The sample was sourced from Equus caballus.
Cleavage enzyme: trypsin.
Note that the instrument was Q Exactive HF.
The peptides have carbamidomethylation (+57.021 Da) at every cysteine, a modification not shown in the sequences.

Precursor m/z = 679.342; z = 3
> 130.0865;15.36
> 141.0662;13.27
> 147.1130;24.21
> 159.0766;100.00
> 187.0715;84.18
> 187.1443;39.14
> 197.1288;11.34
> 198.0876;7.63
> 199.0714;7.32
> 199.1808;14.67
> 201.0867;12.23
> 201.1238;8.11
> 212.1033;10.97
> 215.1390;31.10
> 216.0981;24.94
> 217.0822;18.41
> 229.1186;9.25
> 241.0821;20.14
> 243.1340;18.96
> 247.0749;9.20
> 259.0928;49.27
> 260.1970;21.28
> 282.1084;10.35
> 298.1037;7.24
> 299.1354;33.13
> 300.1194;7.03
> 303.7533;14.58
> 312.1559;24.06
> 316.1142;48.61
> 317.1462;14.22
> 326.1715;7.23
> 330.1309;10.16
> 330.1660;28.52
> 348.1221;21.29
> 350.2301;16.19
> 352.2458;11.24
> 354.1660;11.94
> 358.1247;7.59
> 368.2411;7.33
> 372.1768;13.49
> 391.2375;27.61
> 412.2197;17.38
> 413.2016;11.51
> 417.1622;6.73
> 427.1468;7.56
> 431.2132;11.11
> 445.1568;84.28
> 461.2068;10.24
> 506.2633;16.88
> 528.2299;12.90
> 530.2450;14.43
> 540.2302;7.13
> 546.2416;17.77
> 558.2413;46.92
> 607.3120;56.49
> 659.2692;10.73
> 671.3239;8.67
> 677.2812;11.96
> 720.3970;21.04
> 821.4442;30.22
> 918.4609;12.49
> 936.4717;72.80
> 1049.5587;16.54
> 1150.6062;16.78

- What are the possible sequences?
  {"DAEEIISQTIDTITDMIK": "very strong, 99%"}

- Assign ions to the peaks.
  147.1130 = y1, 260.1970 = y2, 391.2375 = y3, 506.2633 = y4, 607.3120 = y5, 720.3970 = y6, 821.4442 = y7, 936.4717 = y8, 1049.5587 = y9, 1150.6062 = y10, 187.0715 = b2, 316.1142 = b3, 445.1568 = b4, 558.2413 = b5, 671.3239 = b6, 130.0865 = y1-NH3, 918.4609 = y8-H2O, 298.1037 = b3-H2O, 427.1468 = b4-H2O, 540.2302 = b5-H2O, 159.0766 = a2, 417.1622 = a4, 530.2450 = a5, 187.1443 = internal TI-CO, 197.1288 = internal TI-H2O, 198.0876 = internal SQ-H2O, 199.0714 = internal DT-H2O, 201.0867 = internal AE, 201.1238 = internal IS, 215.1390 = internal TI, 216.0981 = internal SQ, 217.0822 = internal DT, 229.1186 = internal ID, 241.0821 = internal EE-H2O, 243.1340 = internal EI, 247.0749 = internal DM, 259.0928 = internal EE, 299.1354 = internal SQT-H2O, 312.1559 = internal TID-H2O, 317.1462 = internal SQT, 330.1309 = internal AEE, 330.1660 = internal TID, 348.1221 = internal TDM, 354.1660 = internal EEI-H2O, 372.1768 = internal EEI, 431.2132 = internal TIDT, 461.2068 = internal ITDM

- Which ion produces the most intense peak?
  The ion observed at m/z 159.0766 is a2. It represents the first 2 residues (DA), charge 1+, minus CO.